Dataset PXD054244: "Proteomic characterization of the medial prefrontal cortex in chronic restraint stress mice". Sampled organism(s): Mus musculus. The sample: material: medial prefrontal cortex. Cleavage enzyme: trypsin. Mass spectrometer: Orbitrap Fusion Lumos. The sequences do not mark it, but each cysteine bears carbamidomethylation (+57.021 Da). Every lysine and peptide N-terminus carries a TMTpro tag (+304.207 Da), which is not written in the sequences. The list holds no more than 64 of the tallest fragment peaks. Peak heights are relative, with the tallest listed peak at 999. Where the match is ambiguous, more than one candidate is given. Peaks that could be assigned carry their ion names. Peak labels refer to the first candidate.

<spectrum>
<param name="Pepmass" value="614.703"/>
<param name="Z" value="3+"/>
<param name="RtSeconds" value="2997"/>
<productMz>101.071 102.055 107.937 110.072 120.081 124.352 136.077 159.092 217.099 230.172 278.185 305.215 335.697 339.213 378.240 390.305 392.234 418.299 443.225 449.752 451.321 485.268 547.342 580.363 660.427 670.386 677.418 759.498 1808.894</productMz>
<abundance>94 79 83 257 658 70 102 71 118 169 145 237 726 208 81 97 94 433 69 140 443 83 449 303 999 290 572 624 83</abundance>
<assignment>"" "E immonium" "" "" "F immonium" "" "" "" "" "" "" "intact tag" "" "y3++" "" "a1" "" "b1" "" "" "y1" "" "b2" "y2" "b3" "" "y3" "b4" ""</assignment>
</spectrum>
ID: IELVFSATPEK
Estimated confidence: 99%
Mods: only the fixed ones | Molecular formula: C73[13C]14H142N14[15N]4O24 | Intensity explained: 66% | Bonds covered: 7 of 10 | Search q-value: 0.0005 | Source protein: Tensin-3 (Tns3, Q5SSZ5) | Protein positions: 294-304 | Observed mass: 1841.087 Da